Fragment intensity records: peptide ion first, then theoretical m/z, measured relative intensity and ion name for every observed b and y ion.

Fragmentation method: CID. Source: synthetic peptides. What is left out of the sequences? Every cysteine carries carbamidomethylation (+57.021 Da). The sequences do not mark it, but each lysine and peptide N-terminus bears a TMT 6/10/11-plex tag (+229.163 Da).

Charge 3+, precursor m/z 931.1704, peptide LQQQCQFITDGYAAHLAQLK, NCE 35
    (343.25,22.2) (b1)
    (344.73,3.2) (y4++)
    (376.28,42.8) (y1)
    (401.27,3.2) (y5++)
    (469.80,15.9) (y6++)
    (471.31,9.5) (b2)
    (489.36,22.2) (y2)
    (505.32,12.7) (y7++)
    (540.84,4.8) (y8++)
    (599.37,14.3) (b3)
    (617.42,25.4) (y3)
    (622.37,6.3) (y9++)
    (650.88,17.5) (y10++)
    (688.46,100.0) (y4)
    (708.40,6.3) (y11++)
    (727.43,17.5) (b4)
    (758.92,9.5) (y12++)
    (801.54,58.7) (y5)
    (815.46,12.7) (y13++)
    (887.46,39.7) (b5)
    (889.00,9.5) (y14++)
    (938.60,15.9) (y6)
    (953.03,12.7) (y15++)
    (995.99,52.4) (b15++)
    (1009.64,15.9) (y7)
    (1015.52,22.2) (b6)
    (1033.04,4.8) (y16++)
    (1052.53,52.4) (b16++)
    (1080.67,11.1) (y8)
    (1088.05,30.2) (b17++)
    (1097.07,7.9) (y17++)
    (1152.08,23.8) (b18++)
    (1161.10,6.3) (y18++)
    (1162.59,20.6) (b7)
    (1208.62,23.8) (b19++)
    (1225.13,12.7) (y19++)
    (1243.74,7.9) (y9)
    (1275.67,20.6) (b8)
    (1300.76,14.3) (y10)
    (1415.78,4.8) (y11)
    (1491.75,27.0) (b10)
    (1516.83,7.9) (y12)
    (1548.77,4.8) (b11)
    (1711.83,9.5) (b12)
    (1782.87,7.9) (b13)
    (1853.91,7.9) (b14)

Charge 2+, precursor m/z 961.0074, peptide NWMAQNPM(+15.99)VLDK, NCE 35
    (376.28,83.3) (y1)
    (491.30,16.7) (y2)
    (530.29,33.3) (b2)
    (604.39,33.3) (y3)
    (661.33,50.0) (b3)
    (732.37,33.3) (b4)
    (860.43,66.7) (b5)
    (947.54,33.3) (y6)
    (974.47,100.0) (b6)
    (1061.59,33.3) (y7)
    (1260.68,16.7) (y9)
    (1545.74,50.0) (b11)

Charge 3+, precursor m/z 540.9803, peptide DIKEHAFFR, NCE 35
    (175.12,19.0) (y1)
    (322.19,6.0) (y2)
    (339.18,2.0) (y5++)
    (345.20,41.0) (b1)
    (403.70,1.0) (y6++)
    (408.27,13.0) (b3++)
    (458.28,13.0) (b2)
    (469.26,7.0) (y3)
    (472.79,89.0) (b4++)
    (576.84,32.0) (b6++)
    (582.33,13.0) (y7++)
    (638.87,100.0) (y8++)
    (650.38,76.0) (b7++)
    (677.35,36.0) (y5)
    (723.91,48.0) (b8++)
    (806.39,5.0) (y6)
    (944.58,2.0) (b4)

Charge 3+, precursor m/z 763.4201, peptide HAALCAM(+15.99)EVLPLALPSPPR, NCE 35
    (367.23,2.0) (b1)
    (369.22,6.0) (y3)
    (391.71,2.0) (b5++)
    (427.23,1.0) (b6++)
    (456.26,3.0) (y4)
    (474.29,19.0) (y9++)
    (500.75,9.0) (b7++)
    (509.30,3.0) (b3)
    (530.83,8.0) (y10++)
    (553.31,62.0) (y5)
    (565.27,31.0) (b8++)
    (580.36,1.0) (y11++)
    (614.80,100.0) (b9++)
    (622.39,4.0) (b4)
    (644.88,2.0) (y12++)
    (666.39,21.0) (y6)
    (671.35,91.0) (b10++)
    (718.40,6.0) (y13++)
    (719.87,16.0) (b11++)
    (737.43,11.0) (y7)
    (753.92,10.0) (y14++)
    (776.41,10.0) (b12++)
    (782.42,3.0) (b5)
    (811.93,58.0) (b13++)
    (833.94,1.0) (y15++)
    (850.51,5.0) (y8)
    (853.46,2.0) (b6)
    (868.48,39.0) (b14++)
    (890.48,1.0) (y16++)
    (917.00,3.0) (b15++)
    (926.00,1.0) (y17++)
    (947.57,85.0) (y9)
    (960.52,16.0) (b16++)
    (961.52,2.0) (y18++)
    (1000.49,3.0) (b7)
    (1009.04,6.0) (b17++)
    (1057.57,4.0) (b18++)
    (1060.65,16.0) (y10)
    (1159.72,3.0) (y11)
    (1228.60,3.0) (b9)
    (1341.69,10.0) (b10)

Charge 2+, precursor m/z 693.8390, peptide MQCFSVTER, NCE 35
    (252.64,4.0) (y4++)
    (304.16,6.0) (y2)
    (361.21,47.0) (b1)
    (405.21,13.0) (y3)
    (489.27,43.0) (b2)
    (504.28,14.0) (y4)
    (513.74,2.0) (y8++)
    (591.31,22.0) (y5)
    (649.30,42.0) (b3)
    (738.38,27.0) (y6)
    (796.37,49.0) (b4)
    (883.40,66.0) (b5)
    (898.41,49.0) (y7)
    (982.47,88.0) (b6)
    (1026.47,88.0) (y8)
    (1083.52,41.0) (b7)
    (1212.56,100.0) (b8)

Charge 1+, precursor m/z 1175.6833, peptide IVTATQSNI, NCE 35
    (343.25,10.0) (b1)
    (442.32,35.0) (b2)
    (543.37,45.0) (b3)
    (562.28,1.0) (y5)
    (614.41,59.0) (b4)
    (715.46,60.0) (b5)
    (734.37,3.0) (y7)
    (833.44,9.0) (y8)
    (843.51,100.0) (b6)
    (930.55,77.0) (b7)
    (1044.59,97.0) (b8)

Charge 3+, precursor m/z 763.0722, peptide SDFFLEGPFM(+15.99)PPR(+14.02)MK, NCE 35
    (317.20,6.0) (b1)
    (376.28,14.0) (y1)
    (387.75,2.0) (y4++)
    (432.23,51.0) (b2)
    (436.27,14.0) (y5++)
    (507.32,5.0) (y2)
    (509.79,3.0) (y6++)
    (579.30,15.0) (b3)
    (583.32,3.0) (y7++)
    (631.85,14.0) (y8++)
    (660.36,76.0) (y9++)
    (677.43,2.0) (y3)
    (724.88,17.0) (y10++)
    (726.37,35.0) (b4)
    (774.49,3.0) (y4)
    (781.43,8.0) (y11++)
    (839.45,32.0) (b5)
    (854.96,15.0) (y12++)
    (871.54,12.0) (y5)
    (890.95,2.0) (b13++)
    (928.49,55.0) (y13++)
    (956.47,8.0) (b14++)
    (968.49,100.0) (b6)
    (986.01,6.0) (y14++)
    (1018.57,4.0) (y6)
    (1025.51,42.0) (b7)
    (1122.57,1.0) (b8)
    (1165.64,3.0) (y7)
    (1262.70,1.0) (y8)
    (1269.64,8.0) (b9)
    (1319.72,2.0) (y9)
    (1416.67,3.0) (b10)
    (1448.76,1.0) (y10)

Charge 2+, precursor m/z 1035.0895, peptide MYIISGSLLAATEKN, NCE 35
    (361.21,5.0) (b1)
    (490.32,4.0) (y2)
    (524.27,17.0) (b2)
    (588.35,2.0) (y9++)
    (619.36,4.0) (y3)
    (637.36,25.0) (b3)
    (660.37,1.0) (y11++)
    (720.41,6.0) (y4)
    (750.44,48.0) (b4)
    (773.46,3.0) (y13++)
    (791.45,10.0) (y5)
    (837.47,12.0) (b5)
    (854.99,39.0) (y14++)
    (862.48,15.0) (y6)
    (894.50,6.0) (b6)
    (969.06,100.0) (b14++)
    (975.57,14.0) (y7)
    (981.53,11.0) (b7)
    (1088.65,4.0) (y8)
    (1094.61,10.0) (b8)
    (1175.68,4.0) (y9)
    (1207.70,19.0) (b9)
    (1232.70,11.0) (y10)
    (1278.73,12.0) (b10)
    (1319.74,21.0) (y11)
    (1349.77,6.0) (b11)
    (1432.82,13.0) (y12)
    (1450.82,2.0) (b12)
    (1545.90,3.0) (y13)
    (1579.86,2.0) (b13)
    (1708.97,4.0) (y14)

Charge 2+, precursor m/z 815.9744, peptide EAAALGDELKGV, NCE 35
    (359.21,24.2) (b1)
    (430.25,24.2) (b2)
    (473.77,5.3) (y7++)
    (501.29,38.9) (b3)
    (530.32,3.2) (y8++)
    (532.37,16.8) (y3)
    (572.32,53.7) (b4)
    (601.35,4.2) (y10++)
    (636.87,2.1) (y11++)
    (645.45,21.1) (y4)
    (685.41,42.1) (b5)
    (728.92,100.0) (b10++)
    (742.43,12.6) (b6)
    (757.43,57.9) (b11++)
    (774.49,55.8) (y5)
    (857.46,53.7) (b7)
    (889.52,9.5) (y6)
    (946.54,51.6) (y7)
    (986.50,18.9) (b8)
    (1059.62,26.3) (y8)
    (1099.58,12.6) (b9)
    (1130.66,25.3) (y9)
    (1201.70,14.7) (y10)
    (1272.74,16.8) (y11)
    (1456.84,3.2) (b10)

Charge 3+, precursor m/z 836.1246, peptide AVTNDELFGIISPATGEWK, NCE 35
    (374.71,2.4) (y4++)
    (376.28,25.6) (y1)
    (400.28,2.4) (b2)
    (460.76,1.2) (y6++)
    (501.32,3.7) (b3)
    (509.28,29.3) (y7++)
    (552.80,30.5) (y8++)
    (562.36,24.4) (y2)
    (609.34,8.5) (y9++)
    (615.37,2.4) (b4)
    (665.88,2.4) (y10++)
    (691.40,12.2) (y3)
    (694.39,8.5) (y11++)
    (730.39,7.3) (b5)
    (748.42,37.8) (y4)
    (767.93,17.1) (y12++)
    (824.47,4.9) (y13++)
    (849.47,17.1) (y5)
    (859.44,7.3) (b6)
    (920.50,7.3) (y6)
    (972.52,17.1) (b7)
    (1003.53,2.4) (y16++)
    (1017.56,100.0) (y7)
    (1054.05,2.4) (y17++)
    (1103.58,6.1) (y18++)
    (1104.59,68.3) (y8)
    (1119.59,13.4) (b8)
    (1176.61,30.5) (b9)
    (1217.67,14.6) (y9)
    (1289.69,20.7) (b10)
    (1402.78,22.0) (b11)
    (1489.81,11.0) (b12)

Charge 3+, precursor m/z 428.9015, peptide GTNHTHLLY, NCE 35
    (182.08,23.0) (y1)
    (295.17,7.0) (y2)
    (320.17,2.0) (b4++)
    (392.21,1.0) (y6++)
    (408.25,5.0) (y3)
    (439.23,23.0) (b6++)
    (495.77,100.0) (b7++)
    (502.28,2.0) (b3)
    (545.31,1.0) (y4)
    (552.31,64.0) (b8++)
    (646.36,1.0) (y5)
    (740.39,1.0) (b5)